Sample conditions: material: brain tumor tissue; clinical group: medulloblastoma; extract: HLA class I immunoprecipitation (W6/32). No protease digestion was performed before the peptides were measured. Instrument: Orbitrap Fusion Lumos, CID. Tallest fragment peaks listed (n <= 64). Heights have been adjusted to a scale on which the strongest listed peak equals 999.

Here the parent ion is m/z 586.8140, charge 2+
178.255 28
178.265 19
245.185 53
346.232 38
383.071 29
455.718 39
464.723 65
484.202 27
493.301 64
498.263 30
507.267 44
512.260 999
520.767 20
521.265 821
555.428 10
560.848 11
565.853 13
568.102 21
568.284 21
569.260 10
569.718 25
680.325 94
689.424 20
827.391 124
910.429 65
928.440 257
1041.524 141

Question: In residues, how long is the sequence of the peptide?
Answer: Peptide length = 11 residues.

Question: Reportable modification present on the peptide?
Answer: None to report.

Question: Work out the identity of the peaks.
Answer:
m/z 245.185: y2
m/z 346.232: y3
m/z 493.301: y4
m/z 689.424: y6
m/z 484.202: b5
m/z 680.325: b7
m/z 827.391: b8
m/z 928.440: b9
m/z 1041.524: b10
m/z 910.429: b9-H2O

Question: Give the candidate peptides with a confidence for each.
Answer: APAEDPVFTIL
Estimated confidence: 99%